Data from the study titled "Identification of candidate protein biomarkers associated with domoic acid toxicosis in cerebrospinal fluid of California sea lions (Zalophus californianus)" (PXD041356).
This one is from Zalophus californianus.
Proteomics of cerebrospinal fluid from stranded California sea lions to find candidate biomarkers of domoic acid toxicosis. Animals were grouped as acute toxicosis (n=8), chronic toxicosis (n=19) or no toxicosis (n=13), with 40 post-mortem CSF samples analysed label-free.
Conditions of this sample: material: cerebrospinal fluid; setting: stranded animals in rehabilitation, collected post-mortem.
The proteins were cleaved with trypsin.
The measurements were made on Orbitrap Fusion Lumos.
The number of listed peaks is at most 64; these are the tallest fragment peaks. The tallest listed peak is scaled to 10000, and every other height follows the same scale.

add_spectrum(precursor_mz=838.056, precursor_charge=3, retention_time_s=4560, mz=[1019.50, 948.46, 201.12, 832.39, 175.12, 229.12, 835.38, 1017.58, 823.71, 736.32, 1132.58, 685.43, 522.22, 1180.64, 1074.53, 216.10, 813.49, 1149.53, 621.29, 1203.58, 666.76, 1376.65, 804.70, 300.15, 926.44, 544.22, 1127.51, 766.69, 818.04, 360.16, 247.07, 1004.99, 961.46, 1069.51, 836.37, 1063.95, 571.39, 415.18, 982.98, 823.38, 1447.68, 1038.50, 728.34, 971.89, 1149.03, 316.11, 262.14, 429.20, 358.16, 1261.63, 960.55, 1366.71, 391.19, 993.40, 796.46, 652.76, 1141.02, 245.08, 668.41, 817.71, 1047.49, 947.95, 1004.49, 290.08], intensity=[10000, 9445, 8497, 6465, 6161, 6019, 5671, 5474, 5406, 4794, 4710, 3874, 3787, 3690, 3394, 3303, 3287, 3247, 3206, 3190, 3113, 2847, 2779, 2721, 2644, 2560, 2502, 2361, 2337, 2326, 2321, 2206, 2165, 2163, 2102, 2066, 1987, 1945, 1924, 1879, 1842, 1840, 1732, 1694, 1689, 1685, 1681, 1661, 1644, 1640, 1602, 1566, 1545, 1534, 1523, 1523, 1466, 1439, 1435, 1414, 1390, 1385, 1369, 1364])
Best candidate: TNC(+57.02)ELFETLGEYGFQNALLVR with a calcium ion in place of two protons (+37.947 Da); the site is not settled
Est. probability: 0.90
Species: Zalophus californianus
Precursor neutral mass: 2511.146 Da
Assigned peaks:
- y1, 175.12
- y5, 571.39
- y6, 685.43
- y7, 813.49
- y8, 960.55
- y9, 1017.58
- y10, 1180.64
- y12, 1366.71
- y16 2+, 947.95
- y17 2+, 1004.49
- y19 2+, 1149.03
- b2, 216.10
- y6-NH3, 668.41
- y7-NH3, 796.46
- int(LGE), 300.15
- y17 2+ iso1, 1004.99
- y19 2+ iso1, 1149.53